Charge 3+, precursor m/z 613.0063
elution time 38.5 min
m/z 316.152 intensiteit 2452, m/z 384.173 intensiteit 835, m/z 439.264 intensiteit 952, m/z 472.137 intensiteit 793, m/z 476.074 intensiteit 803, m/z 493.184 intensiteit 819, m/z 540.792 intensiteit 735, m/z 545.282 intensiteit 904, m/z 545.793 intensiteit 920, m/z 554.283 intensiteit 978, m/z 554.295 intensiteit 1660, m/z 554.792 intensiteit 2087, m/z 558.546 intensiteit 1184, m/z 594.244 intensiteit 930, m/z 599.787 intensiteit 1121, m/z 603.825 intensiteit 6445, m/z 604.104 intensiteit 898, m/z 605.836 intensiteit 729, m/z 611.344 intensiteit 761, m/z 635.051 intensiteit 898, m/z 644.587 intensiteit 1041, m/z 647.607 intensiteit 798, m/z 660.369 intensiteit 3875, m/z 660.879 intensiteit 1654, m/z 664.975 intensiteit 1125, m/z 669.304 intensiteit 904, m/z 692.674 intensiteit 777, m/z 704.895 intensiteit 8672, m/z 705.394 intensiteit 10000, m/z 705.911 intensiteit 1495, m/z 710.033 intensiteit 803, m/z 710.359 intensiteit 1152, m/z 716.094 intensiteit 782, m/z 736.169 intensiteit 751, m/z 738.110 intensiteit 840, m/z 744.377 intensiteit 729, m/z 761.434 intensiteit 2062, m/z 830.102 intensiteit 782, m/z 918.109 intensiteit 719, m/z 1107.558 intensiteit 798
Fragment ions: 439.264 -> y4, 605.836 -> y11 2+, 704.895 -> y13 2+, 761.434 -> y14 2+, 316.152 -> b3, 705.394 -> y13 2+ iso1
Match: SDIIPTDTIKNTVHVLA - very likely
PTMs: none
Elemental formula: C81H137N21O27
Intensity explained: 37%
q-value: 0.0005
Order not fixed by the main ion series: S1-I3, P5-T6, D7-V13, H14-A17

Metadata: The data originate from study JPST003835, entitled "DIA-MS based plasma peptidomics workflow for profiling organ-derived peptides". The sample analysed here came from Mus musculus. No protease digestion was performed before the peptides were measured. Which instrument? timsTOF HT.